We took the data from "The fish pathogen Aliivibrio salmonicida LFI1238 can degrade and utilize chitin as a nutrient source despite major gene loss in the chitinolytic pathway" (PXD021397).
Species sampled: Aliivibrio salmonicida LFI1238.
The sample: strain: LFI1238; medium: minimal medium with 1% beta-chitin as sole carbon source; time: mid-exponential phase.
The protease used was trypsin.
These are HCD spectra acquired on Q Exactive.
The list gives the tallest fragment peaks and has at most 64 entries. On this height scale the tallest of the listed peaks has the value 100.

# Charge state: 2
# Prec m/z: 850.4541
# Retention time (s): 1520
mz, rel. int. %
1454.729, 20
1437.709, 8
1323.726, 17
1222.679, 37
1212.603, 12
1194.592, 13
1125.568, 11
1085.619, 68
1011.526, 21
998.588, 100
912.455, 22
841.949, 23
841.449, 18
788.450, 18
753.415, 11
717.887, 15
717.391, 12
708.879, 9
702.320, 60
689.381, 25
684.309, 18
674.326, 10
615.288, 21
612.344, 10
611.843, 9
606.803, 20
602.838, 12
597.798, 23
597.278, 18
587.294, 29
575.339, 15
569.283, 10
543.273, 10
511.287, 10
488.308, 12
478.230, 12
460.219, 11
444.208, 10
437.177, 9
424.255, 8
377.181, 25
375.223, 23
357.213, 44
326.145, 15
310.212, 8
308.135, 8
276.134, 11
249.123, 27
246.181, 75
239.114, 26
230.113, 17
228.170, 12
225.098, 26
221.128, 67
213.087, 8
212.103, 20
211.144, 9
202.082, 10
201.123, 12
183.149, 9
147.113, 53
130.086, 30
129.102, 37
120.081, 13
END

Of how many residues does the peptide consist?
Peptide length = 15 residues.

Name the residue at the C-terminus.
Lysine, K.

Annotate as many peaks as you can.
147.113 (y1 +K), 246.181 (y2 +V), 375.223 (y3 +E), 488.308 (y4 +I), 575.339 (y5 +S), 689.381 (y6 +N), 788.450 (y7 +V), 998.588 (y9 +PI), 1085.619 (y10 +S), 1222.679 (y11 +H), 611.843 (y11++), 1323.726 (y12 +T), 249.123 (b2 +TF), 377.181 (b3 +Q), 478.230 (b4 +T), 615.288 (b5 +H), 702.320 (b6 +S), 912.455 (b8 +PI), 1011.526 (b9 +V), 1125.568 (b10 +N), 1212.603 (b11 +S), 606.803 (b11++), 1454.729 (b13 +IE), 129.102 (y1-H2O), 130.086 (y1-NH3), 228.170 (y2-H2O), 357.213 (y3-H2O), 602.838 (y11-H2O++), 717.391 (y13-H2O++), 717.887 (y13-NH3++), 460.219 (b4-H2O), 597.278 (b5-H2O), 684.309 (b6-H2O), 1194.592 (b11-H2O), 597.798 (b11-H2O++), 1437.709 (b13-NH3), 221.128 (a2), 587.294 (a5), 674.326 (a6), 841.449 (parent-H2O++), 183.149 (internal PI-CO), 201.123 (internal SI), 202.082 (internal NS), 211.144 (internal PI), 212.103 (internal QT-H2O), 225.098 (internal HS), 230.113 (internal QT), 239.114 (internal TH), 276.134 (internal FQ), 308.135 (internal THS-H2O), 310.212 (internal PIV), 326.145 (internal THS), 424.255 (internal PIVN), 444.208 (internal NSIE), 511.287 (internal PIVNS), 120.081 (Imm-F), 612.344 (y11++ iso1), 841.949 (parent-H2O++ iso1)

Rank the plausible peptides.
#1 TFQTHSPIVNSIEVK (confident)